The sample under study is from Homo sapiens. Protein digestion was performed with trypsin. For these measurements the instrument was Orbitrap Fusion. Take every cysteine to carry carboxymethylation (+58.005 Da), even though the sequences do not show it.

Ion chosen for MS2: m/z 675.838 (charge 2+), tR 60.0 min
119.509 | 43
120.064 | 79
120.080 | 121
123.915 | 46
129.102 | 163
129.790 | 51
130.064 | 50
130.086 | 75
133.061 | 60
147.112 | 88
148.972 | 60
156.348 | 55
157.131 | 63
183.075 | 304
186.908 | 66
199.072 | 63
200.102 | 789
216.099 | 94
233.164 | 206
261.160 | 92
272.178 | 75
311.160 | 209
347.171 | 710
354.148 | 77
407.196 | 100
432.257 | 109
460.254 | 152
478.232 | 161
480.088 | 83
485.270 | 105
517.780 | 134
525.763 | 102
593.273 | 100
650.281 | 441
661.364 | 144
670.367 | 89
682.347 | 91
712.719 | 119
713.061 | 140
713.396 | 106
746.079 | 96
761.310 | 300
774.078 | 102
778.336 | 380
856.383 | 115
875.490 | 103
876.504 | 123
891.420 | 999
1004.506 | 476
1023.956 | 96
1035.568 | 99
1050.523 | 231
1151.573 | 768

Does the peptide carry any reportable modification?
No, nothing to report.

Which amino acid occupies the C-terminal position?
Lysine, symbol K.

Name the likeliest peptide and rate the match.
AQFILQGDACVK, very strong

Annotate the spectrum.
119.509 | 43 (?)
120.064 | 79 (?)
120.080 | 121 (F immonium)
123.915 | 46 (?)
129.102 | 163 (y1-H2O)
129.790 | 51 (?)
130.064 | 50 (?)
130.086 | 75 (y1-NH3)
133.061 | 60 (?)
147.112 | 88 (y1)
148.972 | 60 (?)
156.348 | 55 (?)
157.131 | 63 (?)
183.075 | 304 (b2-NH3)
186.908 | 66 (?)
199.072 | 63 (?)
200.102 | 789 (b2)
216.099 | 94 (?)
233.164 | 206 (int FI-CO)
261.160 | 92 (int FI)
272.178 | 75 (?)
311.160 | 209 (?)
347.171 | 710 (b3)
354.148 | 77 (?)
407.196 | 100 (y3)
432.257 | 109 (a4)
460.254 | 152 (b4)
478.232 | 161 (y4)
480.088 | 83 (?)
485.270 | 105 (?)
517.780 | 134 (?)
525.763 | 102 (?)
593.273 | 100 (?)
650.281 | 441 (y6)
661.364 | 144 (?)
670.367 | 89 (?)
682.347 | 91 (?)
712.719 | 119 (?)
713.061 | 140 (?)
713.396 | 106 (?)
746.079 | 96 (?)
761.310 | 300 (y7-NH3)
774.078 | 102 (?)
778.336 | 380 (y7)
856.383 | 115 (?)
875.490 | 103 (?)
876.504 | 123 (?)
891.420 | 999 (y8)
1004.506 | 476 (y9)
1023.956 | 96 (?)
1035.568 | 99 (?)
1050.523 | 231 (?)
1151.573 | 768 (y10)

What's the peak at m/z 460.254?
m/z 460.254 is b4: the first 4 residues (AQFI), charge 1+.

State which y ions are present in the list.
y1, y3, y4, y6, y7, y8, y9 and y10.

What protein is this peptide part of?
Complement C3 (C3, Q2UVX4, Bos taurus), residues 709 to 720.